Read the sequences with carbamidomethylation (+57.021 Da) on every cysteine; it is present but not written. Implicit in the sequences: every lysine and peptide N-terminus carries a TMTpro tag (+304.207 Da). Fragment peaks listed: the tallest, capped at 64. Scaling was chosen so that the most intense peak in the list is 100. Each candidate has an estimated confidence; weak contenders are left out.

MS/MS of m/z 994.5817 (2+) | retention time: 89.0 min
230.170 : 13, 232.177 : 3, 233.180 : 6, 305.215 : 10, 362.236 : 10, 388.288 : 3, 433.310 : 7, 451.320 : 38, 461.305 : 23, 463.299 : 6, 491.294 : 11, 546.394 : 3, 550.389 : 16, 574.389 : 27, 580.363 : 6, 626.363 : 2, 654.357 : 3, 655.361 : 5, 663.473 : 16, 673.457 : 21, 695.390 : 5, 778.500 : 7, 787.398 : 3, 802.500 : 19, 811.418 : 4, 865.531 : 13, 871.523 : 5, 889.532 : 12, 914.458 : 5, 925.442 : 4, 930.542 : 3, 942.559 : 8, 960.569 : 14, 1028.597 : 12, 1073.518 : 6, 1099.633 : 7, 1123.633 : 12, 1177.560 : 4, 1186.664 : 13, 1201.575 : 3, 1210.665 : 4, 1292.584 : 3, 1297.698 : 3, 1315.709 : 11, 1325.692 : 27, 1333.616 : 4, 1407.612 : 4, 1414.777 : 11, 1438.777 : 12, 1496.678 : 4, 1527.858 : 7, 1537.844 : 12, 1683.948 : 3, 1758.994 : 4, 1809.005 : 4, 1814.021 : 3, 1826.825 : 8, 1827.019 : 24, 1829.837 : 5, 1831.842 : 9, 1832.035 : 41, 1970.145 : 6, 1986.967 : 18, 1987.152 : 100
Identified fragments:
| m/z | ion |
|---|---|
| 451.320 | y1 |
| 550.389 | y2 |
| 663.473 | y3 |
| 778.500 | y4 |
| 865.531 | y5 |
| 1028.597 | y6 |
| 1099.633 | y7 |
| 1186.664 | y8 |
| 1315.709 | y9 |
| 1414.777 | y10 |
| 1527.858 | y11 |
| 362.236 | b1 |
| 461.305 | b2 |
| 574.389 | b3 |
| 673.457 | b4 |
| 802.500 | b5 |
| 889.532 | b6 |
| 960.569 | b7 |
| 1123.633 | b8 |
| 1210.665 | b9 |
| 1325.692 | b10 |
| 1438.777 | b11 |
| 1537.844 | b12 |
| 1297.698 | y9-H2O |
| 871.523 | b6-H2O |
| 942.559 | b7-H2O |
| 433.310 | a2 |
| 546.394 | a3 |
| 305.215 | intact tag |
ID: GVIVESAYSDIVK
Probability: 99%
Modified residues: only the fixed ones | Molecular formula: C78[13C]14H152N16[15N]4O27 | Precursor error: +0.1 ppm | Share of listed intensity explained: 53% | Bond coverage: 12 of 12 | From protein: Serine/threonine-protein phosphatase 2A 56 kDa regulatory subunit (Ppp2r5a, D3ZDI7) | Position in protein: 113-125 | Organism: Rattus norvegicus | Measured neutral mass: 1987.149 Da | Order taken from the database: none

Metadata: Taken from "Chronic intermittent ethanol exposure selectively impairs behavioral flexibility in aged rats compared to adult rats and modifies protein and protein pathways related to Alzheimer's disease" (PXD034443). The analysed material came from Rattus norvegicus. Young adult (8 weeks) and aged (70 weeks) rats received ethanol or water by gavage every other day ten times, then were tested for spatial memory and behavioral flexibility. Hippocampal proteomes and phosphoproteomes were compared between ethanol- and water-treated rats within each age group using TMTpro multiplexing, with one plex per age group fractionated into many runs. The protease used was trypsin. The peptides were measured on Q Exactive HF.